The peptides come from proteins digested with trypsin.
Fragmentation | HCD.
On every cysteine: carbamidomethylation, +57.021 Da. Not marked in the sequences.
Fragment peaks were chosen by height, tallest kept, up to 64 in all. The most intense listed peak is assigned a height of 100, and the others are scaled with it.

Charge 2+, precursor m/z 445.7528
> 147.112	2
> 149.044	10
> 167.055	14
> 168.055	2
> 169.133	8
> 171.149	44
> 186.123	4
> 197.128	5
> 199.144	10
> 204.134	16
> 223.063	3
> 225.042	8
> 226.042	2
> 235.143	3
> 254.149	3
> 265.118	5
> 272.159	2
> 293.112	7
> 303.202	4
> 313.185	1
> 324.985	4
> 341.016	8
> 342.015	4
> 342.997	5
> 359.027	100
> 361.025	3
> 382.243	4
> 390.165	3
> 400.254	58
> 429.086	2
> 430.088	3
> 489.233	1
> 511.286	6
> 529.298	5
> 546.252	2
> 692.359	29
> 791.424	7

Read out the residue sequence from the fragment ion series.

The precursor ion (m/z 445.7528, charge 2+) has a neutral mass of 889.491 Da.

y ladder, starting at 19.018 for water plus a proton, read from the C-terminus:
y1 147.112: +128.094 = K
y2 204.134: +57.022 = G
y3 303.202: +99.068 = V
y4 400.254: +97.052 = P
y5 529.298: +129.044 = E
y6 692.359: +163.061 = Y
y7 791.424: +99.065 = V
End of the y ladder to MH+: 99.07 = V

The peptide VVYEPVGK is the match, with a theoretical mass of 889.491 Da.

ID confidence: confident
Explained peaks: 147.112: y1 | 169.133: PV-CO internal | 171.149: a2 | 186.123: y2-H2O | 197.128: PV internal | 199.144: b2 | 204.134: y2 | 254.149: PVG internal | 265.118: YE-CO internal | 293.112: YE internal | 303.202: y3 | 382.243: y4-H2O | 390.165: YEP internal | 400.254: y4 | 489.233: VYEP internal | 511.286: y5-H2O | 529.298: y5 | 692.359: y6 | 791.424: y7